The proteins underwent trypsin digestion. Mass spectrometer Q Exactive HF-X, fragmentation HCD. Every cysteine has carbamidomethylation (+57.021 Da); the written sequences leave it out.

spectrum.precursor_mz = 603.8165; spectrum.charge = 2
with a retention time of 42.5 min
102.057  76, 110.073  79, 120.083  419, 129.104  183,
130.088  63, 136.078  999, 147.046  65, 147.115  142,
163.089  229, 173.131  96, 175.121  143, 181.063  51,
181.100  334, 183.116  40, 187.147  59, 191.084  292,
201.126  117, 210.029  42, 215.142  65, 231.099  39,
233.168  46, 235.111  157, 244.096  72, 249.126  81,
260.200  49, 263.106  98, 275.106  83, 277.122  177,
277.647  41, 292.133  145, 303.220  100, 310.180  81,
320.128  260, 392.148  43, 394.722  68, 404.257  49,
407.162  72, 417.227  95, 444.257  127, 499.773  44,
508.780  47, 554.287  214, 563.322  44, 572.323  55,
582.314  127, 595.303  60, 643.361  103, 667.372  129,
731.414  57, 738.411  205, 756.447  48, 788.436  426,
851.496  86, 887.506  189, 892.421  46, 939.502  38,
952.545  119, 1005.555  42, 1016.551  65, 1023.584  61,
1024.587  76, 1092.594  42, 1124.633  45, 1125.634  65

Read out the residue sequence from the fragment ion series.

Precursor m/z 603.8165 at 2+ works out to 1205.618 Da neutral mass.

y series read C-terminus first; origin at water plus a proton (19.018):
y1 175.121: +156.103 = R
y2 303.220: +128.099 = K
y 731.414: +428.194 = a gap, not read here
y 788.436: +57.022 = G
y 887.506: +99.070 = V
y 1016.551: +129.045 = E
Whole peptide (MH+) minus the last y ion: 190.07 = F with the terminal +43.01

Reading from the N-terminal end, the b series starts at a proton (1.007):
b1 191.084: +190.077 = F with the terminal +43.01
b2 320.128: +129.044 = E

These singly charged ions give only part of the sequence: [Carbamyl]-FEVG[428.194 Da]KR.

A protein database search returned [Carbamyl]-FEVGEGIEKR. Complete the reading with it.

428.194: EGIE, 428.191 by calculation
Total: 1205.604 Da calculated, 1205.618 Da from the precursor.

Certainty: 85%
Fragment matches: 102.057 -> imm(E) | 120.083 -> imm(F) | 163.089 -> a1 | 175.121 -> y1 | 191.084 -> b1 | 244.096 -> int(GEG) | 292.133 -> a2 | 303.220 -> y2 | 320.128 -> b2 | 394.722 -> y7++ | 444.257 -> y8++ | 499.773 -> y9-H2O++ | 508.780 -> y9++ | 595.303 -> parent-NH3++ | 731.414 -> y6 | 788.436 -> y7 | 887.506 -> y8 | 1016.551 -> y9